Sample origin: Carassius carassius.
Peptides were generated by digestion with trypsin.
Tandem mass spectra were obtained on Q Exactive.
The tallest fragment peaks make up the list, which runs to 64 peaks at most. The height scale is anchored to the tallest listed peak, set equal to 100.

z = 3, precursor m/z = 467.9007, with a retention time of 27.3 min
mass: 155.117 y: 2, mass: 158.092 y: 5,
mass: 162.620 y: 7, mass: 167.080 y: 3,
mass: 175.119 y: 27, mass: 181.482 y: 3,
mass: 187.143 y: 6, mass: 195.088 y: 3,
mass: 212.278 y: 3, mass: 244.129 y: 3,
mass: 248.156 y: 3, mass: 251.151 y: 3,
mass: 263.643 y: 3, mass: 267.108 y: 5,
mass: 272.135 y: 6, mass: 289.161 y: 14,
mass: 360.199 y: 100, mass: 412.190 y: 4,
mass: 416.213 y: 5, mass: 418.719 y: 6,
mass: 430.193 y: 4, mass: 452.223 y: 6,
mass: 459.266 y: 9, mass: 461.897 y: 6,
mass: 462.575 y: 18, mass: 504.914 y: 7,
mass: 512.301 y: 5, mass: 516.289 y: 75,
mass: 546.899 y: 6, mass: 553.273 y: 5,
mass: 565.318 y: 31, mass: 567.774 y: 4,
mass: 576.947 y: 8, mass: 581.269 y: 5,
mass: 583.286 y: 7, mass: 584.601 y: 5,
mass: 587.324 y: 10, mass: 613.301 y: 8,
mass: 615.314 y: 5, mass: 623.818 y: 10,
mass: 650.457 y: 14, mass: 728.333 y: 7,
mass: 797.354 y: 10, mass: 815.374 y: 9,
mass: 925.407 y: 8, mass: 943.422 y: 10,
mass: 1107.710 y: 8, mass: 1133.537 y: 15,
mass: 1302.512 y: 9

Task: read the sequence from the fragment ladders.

The precursor has m/z 467.9007 and charge 3+, which gives a neutral mass of 1400.680 Da.

y series, C-terminal residue first, counted from water plus a proton (19.018):
y1 175.119: +156.101 = R
y2 289.161: +114.042 = N
y3 360.199: +71.038 = A
y4 459.266: +99.067 = V
y5 516.289: +57.023 = G
y6 587.324: +71.035 = A
What remains between the final y ion and the whole peptide (MH+)? 814.36 = a stretch of undetermined residues

b series, read from the N-terminus, starting from a proton (1.007):
b(n) 452.223: +451.216 = a stretch of undetermined residues
b(n) 581.269: +129.046 = E
b(n) 728.333: +147.064 = F
b(n) 815.374: +87.041 = S
b(n) 943.422: +128.048 = a gap consistent with Q, or A + G

What the steps support is [451.216 Da]EFSAGVANR; they leave the rest open.

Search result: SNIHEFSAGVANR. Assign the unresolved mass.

The gap of 451.216 is SNIH, calculated 451.218.
The whole peptide comes to 1400.680 Da, against 1400.680 measured.

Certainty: very high
Annotation:
360.199  y3
516.289  y5
175.119  y1
289.161  y2
797.354  b7-H2O
587.324  y6
943.422  b9
459.266  y4
815.374  b7
925.407  b9-H2O
728.333  b6
461.897  parent-H2O+++
452.223  b4
272.135  y2-NH3
581.269  b5
267.108  int. HE
158.092  y1-NH3
553.273  a5
251.151  int. IH